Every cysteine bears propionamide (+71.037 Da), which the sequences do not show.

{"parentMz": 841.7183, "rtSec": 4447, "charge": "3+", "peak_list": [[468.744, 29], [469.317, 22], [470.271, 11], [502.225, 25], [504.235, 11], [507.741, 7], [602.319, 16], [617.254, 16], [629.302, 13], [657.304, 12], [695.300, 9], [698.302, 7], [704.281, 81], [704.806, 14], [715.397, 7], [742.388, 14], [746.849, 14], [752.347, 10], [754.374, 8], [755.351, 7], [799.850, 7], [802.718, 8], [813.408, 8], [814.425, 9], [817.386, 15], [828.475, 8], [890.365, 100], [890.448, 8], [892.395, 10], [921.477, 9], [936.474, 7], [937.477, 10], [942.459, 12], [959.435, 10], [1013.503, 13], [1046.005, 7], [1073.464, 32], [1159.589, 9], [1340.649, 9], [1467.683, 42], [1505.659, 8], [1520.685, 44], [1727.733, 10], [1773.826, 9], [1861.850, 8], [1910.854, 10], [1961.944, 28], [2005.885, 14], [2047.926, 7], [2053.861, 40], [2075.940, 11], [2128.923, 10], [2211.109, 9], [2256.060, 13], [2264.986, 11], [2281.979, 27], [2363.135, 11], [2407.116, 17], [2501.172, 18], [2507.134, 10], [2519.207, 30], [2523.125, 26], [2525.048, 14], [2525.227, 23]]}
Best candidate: LQEVPHEGPMCDLLWSDPDDR
Conf.: strong
Other candidates: none
Mods: only the fixed ones; Elemental formula: C108H163N29O37S2; Explained intensity: 38%; Cleavages seen: 8 of 20; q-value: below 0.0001; Precursor neutral mass: 2522.133 Da
Explained peaks:
| m/z | ion |
|---|---|
| 502.225 | y4 |
| 617.254 | y5 |
| 695.300 | b12-H2O^2+ |
| 704.281 | y6 |
| 752.347 | b13-NH3^2+ |
| 817.386 | b14^2+ |
| 890.365 | y7 |
| 890.448 | b8 |
| 1520.685 | b13 |
| 2053.861 | y17 |
| 2264.986 | y19-NH3 |
| 2281.979 | y19 |
| 2523.125 | precursor |

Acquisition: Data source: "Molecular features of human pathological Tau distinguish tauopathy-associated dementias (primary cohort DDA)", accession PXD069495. The sample is from Homo sapiens. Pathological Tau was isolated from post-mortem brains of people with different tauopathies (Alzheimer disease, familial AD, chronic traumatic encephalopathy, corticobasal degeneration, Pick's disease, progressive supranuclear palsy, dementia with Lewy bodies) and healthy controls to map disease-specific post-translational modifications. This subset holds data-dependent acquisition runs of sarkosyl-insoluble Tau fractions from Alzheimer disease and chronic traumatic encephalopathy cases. Sample details: material: cerebral cortex; clinical group: Alzheimer disease; extract: sarkosyl-insoluble fraction. Digestion: trypsin. The experiment used timsTOF Pro as its mass spectrometer.